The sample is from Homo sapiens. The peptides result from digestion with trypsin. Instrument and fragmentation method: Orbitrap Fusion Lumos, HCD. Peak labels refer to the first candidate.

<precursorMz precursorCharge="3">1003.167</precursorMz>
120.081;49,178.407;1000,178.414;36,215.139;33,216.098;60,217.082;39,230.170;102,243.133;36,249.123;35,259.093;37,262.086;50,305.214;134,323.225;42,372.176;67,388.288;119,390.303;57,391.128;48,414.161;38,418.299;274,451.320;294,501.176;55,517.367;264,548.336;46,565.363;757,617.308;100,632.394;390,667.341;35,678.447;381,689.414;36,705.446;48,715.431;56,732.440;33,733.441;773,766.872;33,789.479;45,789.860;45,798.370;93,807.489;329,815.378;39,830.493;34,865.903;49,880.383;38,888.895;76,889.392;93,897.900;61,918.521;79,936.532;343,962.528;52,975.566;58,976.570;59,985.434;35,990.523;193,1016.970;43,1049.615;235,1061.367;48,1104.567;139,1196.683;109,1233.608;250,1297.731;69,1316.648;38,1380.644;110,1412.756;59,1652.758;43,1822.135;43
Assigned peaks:
120.081 → immonium F
215.139 → int(LE-CO)
216.098 → int(NT)
217.082 → int(DT)
243.133 → int(LE)
249.123 → int(TF)
259.093 → int(EE)
262.086 → int(M[Oxidation]N)
305.214 → cleaved tag
372.176 → int(LEE)
390.303 → a1
391.128 → int(NEM[Oxidation])
418.299 → b1
451.320 → y1
501.176 → int(PC[Carbamidomethyl]NE)
517.367 → b2
548.336 → y2-NH3
565.363 → y2
632.394 → b3
678.447 → y3
705.446 → a4
715.431 → b4-H2O
733.441 → b4
789.479 → y4-H2O
807.489 → y4
830.493 → b5
918.521 → y5-H2O
936.532 → y5
962.528 → a6
990.523 → b6
1049.615 → y6
1104.567 → b7
1196.683 → y7
1233.608 → b8
1297.731 → y8
1316.648 → b9-CH4SO
1380.644 → b9
1412.756 → y9
Putative IDs:
* [TMTpro]-IVDTPC[Carbamidomethyl]NEM[Oxidation]NTDTFLEEINK[TMTpro] [99%]
Mods: a TMTpro tag on the N-terminus, carbamidomethylation on C6, oxidation on M9 and a TMTpro tag on K20 | Chemical formula: C116[13C]14H209N27[15N]4O45S2 | Matched intensity: 72% | Cleavages seen: 18 of 19 | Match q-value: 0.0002 | Order taken from the database: N10-T11